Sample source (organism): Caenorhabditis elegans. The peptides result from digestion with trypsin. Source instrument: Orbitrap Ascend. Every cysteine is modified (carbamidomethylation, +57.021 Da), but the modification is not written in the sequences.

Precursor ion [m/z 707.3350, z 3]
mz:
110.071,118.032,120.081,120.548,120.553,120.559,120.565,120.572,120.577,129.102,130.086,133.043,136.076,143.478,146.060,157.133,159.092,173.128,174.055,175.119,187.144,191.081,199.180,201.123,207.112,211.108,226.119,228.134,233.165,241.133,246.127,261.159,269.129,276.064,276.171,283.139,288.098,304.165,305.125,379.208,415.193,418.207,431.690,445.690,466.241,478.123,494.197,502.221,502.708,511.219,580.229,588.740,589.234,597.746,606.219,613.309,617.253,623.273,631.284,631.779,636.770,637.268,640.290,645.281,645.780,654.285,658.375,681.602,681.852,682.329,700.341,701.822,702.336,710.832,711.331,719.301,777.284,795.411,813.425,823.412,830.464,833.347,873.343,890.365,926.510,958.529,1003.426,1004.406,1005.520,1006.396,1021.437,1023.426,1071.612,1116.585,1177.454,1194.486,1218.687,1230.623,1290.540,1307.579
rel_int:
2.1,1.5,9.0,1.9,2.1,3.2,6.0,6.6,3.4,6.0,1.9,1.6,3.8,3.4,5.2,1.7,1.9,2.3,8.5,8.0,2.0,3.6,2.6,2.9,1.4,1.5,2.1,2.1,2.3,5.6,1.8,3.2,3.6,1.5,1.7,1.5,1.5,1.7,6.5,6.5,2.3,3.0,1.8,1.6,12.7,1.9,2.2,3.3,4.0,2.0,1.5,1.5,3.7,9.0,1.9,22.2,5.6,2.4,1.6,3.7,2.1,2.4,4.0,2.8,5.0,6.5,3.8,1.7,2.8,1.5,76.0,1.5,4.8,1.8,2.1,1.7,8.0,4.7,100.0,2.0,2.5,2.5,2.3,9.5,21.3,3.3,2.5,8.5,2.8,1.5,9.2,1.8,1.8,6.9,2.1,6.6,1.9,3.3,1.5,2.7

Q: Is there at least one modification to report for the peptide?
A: Yes. Mods: oxidation to kynurenine on W10.

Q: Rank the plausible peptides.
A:
- GNKDSDCLNW[+3.9949]LLSFSGFR (0.90)

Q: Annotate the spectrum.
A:
120.08,F immonium
133.04,C(cam) immonium
159.09,W immonium
173.13,internal-LS-28
175.12,y1
201.12,internal-LS
228.13,internal-LN
276.06,internal-DC
276.17,internal-W[+3.9949]L-28
283.14,b3-17
304.17,internal-W[+3.9949]L
305.13,internal-NW[+3.9949]
379.21,y3
415.19,b4
418.21,internal-LNW[+3.9949]
445.69,b8^2+
466.24,y4
478.12,internal-DSDC
494.20,b9-17^2+
502.22,b5
502.71,b9^2+
588.74,b10-18^2+
589.23,b10-17^2+
597.75,b10^2+
613.31,y5
617.25,b6
645.28,b11-18^2+
645.78,b11-17^2+
654.29,b11^2+
682.33,y6-18
700.34,y6
701.82,b12-18^2+
710.83,b12^2+
711.33,b12^2+ isotope
777.28,b7
795.41,y7-18
813.43,y7
873.34,b8-17
890.37,b8
926.51,y8
1004.41,b9
1116.59,y9
1177.45,b10-17
1194.49,b10
1230.62,y10
1290.54,b11-17
1307.58,b11

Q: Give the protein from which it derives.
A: Condensin complex subunit dpy-26 (dpy-26, G5EGE9), residues 882 to 899.